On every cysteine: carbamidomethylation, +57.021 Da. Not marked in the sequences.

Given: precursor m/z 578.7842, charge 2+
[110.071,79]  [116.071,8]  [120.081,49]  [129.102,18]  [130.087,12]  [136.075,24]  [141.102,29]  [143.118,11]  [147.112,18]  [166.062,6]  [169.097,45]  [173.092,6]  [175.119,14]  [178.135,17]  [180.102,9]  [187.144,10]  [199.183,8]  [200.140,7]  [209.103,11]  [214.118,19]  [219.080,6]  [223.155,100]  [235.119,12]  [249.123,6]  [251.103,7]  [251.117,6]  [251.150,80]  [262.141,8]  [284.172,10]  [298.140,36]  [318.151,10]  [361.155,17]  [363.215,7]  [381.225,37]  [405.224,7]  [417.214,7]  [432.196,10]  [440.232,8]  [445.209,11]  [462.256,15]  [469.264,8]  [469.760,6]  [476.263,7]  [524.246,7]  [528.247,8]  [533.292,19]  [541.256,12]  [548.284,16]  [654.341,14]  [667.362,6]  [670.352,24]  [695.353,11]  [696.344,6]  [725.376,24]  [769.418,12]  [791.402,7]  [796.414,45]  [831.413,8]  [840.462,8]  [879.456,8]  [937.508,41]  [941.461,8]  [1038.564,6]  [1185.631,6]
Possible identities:
  [Carbamyl]-GLM[Oxidation]AALCPHK: 0.85
Modifications: carbamylation on the N-terminus and oxidation on M3
Formula: C48H81N15O14S2
Calculated monoisotopic mass: 1155.5529 Da
Precursor error: +0.8 ppm
Share of listed intensity explained: 30%
Cleavages seen: 8 of 9
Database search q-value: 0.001
Protein match: Monocyte differentiation antigen CD14 (CD14, P08571)
Location: 211-220
Protein's organism: Homo sapiens
Observed mass: 1155.554 Da
Order not shown by the fragments: G1-L2
Annotation: 147.112 is y1, 284.172 is y2, 381.225 is y3, 541.256 is y4, 654.341 is y5, 725.376 is y6, 796.414 is y7, 214.118 is b2, 361.155 is b3, 432.196 is b4, 129.102 is y1-H2O, 130.087 is y1-NH3, 363.215 is y3-H2O, 879.456 is y8-CH4SO, 110.071 is immonium H

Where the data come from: The sample derives from Homo sapiens. Experimental condition: material: urine; method: Orbitrap Exploris 480, FAIMS 3 compensation voltages, 180 min gradient. Proteins were proteolysed with trypsin. Ion dissociation was performed by HCD.